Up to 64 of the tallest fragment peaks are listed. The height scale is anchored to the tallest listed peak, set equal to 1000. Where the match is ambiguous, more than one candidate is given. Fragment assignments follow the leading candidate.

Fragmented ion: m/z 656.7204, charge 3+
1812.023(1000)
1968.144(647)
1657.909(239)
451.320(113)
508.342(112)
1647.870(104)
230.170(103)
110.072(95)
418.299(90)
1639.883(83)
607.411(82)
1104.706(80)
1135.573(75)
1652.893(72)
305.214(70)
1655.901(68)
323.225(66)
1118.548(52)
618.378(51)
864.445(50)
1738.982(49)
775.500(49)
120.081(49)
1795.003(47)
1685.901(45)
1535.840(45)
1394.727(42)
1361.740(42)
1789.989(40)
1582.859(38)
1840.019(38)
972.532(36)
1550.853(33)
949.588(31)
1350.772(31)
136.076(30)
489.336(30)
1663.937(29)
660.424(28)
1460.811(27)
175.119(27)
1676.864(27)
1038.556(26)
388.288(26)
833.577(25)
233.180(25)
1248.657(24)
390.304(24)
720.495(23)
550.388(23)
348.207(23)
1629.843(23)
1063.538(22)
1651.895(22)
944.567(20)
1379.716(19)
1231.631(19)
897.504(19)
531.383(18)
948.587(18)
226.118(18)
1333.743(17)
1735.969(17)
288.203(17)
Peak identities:
451.320,y1
508.342,y2
607.411,y3
720.495,y4
833.577,y5
1104.706,y7
1350.772,y9
1550.853,y11
418.299,b1
489.336,b2
618.378,b3
864.445,b5
1135.573,b7
1248.657,b8
1361.740,b9
1460.811,b10
1333.743,y9-NH3
1118.548,b7-NH3
1231.631,b8-NH3
390.304,a1
1968.144,precursor
305.214,whole tag
Match: [TMTpro]-LAEMDRDLIVGK[TMTpro] (confidence 99%)
Modifications: a TMTpro tag on the N-terminus and a TMTpro tag on K12; Explained intensity: 38%; Source protein: Protein LZIC (LZIC, A0A9F2KTD0); Position in protein: 110-121; Species: Python bivittatus; Measured neutral mass: 1967.139 Da

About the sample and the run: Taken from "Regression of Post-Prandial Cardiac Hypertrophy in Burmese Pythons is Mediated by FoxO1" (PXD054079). Taxon: Python bivittatus. Recorded for this sample: material: heart ventricle tissue; mixed: pooled feeding timepoints (TMT multiplex). Enzyme used for proteolysis: trypsin. Acquisition was done on Q Exactive HF-X. The peak lists were processed by MaxQuant, which moves fragments of known charge to their 1+ m/z.